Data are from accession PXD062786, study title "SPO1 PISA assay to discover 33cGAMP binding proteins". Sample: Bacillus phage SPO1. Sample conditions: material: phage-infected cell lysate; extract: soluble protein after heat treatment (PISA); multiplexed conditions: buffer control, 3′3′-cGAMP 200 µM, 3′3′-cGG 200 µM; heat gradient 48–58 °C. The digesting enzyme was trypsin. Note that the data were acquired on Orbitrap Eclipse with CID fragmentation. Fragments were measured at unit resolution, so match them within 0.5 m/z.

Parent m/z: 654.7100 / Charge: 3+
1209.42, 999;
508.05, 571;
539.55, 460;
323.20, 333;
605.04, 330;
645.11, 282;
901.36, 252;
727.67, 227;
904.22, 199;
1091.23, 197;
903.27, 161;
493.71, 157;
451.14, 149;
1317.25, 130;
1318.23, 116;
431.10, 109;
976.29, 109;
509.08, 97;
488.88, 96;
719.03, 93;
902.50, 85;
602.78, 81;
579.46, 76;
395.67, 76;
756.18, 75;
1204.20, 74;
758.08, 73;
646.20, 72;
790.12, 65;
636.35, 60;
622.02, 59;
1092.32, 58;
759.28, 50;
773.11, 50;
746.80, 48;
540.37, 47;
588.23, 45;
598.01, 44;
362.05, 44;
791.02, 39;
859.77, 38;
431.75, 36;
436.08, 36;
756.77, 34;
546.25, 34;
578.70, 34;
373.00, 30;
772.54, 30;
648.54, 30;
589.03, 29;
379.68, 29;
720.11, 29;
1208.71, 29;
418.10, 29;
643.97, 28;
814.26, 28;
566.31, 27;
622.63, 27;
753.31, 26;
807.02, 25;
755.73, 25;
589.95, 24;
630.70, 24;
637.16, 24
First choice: [+304.2071]-LATEAADDILHGK[+304.2071] (confident)
Chemical formula: C74[13C]14H146N18[15N]4O27 | Share of listed intensity explained: 48% | Bond coverage: 10 of 12 | Neutral mass: 1961.108 Da | Residues whose order the peaks leave open: A2-E4
Peak assignments: 451.14 = y1, 508.05 = y2, 645.11 = y3, 323.20 = y3^2, 758.08 = y4, 436.08 = y5^2, 493.71 = y6^2, 622.02 = y9^2, 772.54 = y12^2, 418.10 = b1, 719.03 = b4, 790.12 = b5, 431.10 = b6^2, 976.29 = b7, 1091.23 = b8, 546.25 = b8^2, 602.78 = b9^2, 1317.25 = b10, 727.67 = b11^2, 756.18 = b12^2, 488.88 = b2 or b7^2, 509.08 = y2 13C, 646.20 = y3 13C, 720.11 = b4 13C, 791.02 = b5 13C, 1092.32 = b8 13C, 1318.23 = b10 13C